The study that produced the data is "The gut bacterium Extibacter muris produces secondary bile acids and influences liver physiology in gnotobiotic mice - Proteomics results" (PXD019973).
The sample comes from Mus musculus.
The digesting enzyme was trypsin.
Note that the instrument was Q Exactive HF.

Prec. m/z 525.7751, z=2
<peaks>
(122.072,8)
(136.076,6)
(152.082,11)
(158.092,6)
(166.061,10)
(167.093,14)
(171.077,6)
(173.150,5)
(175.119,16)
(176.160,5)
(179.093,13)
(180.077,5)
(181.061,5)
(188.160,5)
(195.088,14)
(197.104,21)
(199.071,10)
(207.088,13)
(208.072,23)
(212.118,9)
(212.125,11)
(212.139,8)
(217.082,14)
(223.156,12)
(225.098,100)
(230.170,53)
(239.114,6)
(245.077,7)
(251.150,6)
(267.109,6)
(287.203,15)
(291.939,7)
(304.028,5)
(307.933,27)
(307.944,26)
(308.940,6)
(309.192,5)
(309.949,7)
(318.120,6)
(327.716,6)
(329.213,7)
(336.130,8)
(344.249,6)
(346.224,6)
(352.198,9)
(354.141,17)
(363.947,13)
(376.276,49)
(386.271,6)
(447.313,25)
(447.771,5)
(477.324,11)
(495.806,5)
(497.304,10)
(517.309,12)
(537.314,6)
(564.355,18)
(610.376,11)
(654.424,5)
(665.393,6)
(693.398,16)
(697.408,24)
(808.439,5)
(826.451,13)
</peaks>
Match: SHESYAK[TMT6plex] 99%
Chemical formula: C43[13C]4H72N11[15N]O15 | Error: +1.1 ppm | Explained intensity: 41% | Backbone bonds with an ion: 5 of 6 | Protein match: Sarcosine dehydrogenase, mitochondrial (Sardh, Q99LB7) | Measured neutral mass: 1049.536 Da
Peak annotations:
376.276  y1
447.313  y2
610.376  y3
697.408  y4
826.451  y5
225.098  b2
354.141  b3
808.439  y5-H2O
207.088  b2-H2O
336.130  b3-H2O
197.104  a2
136.076  immonium Y
230.170  intact tag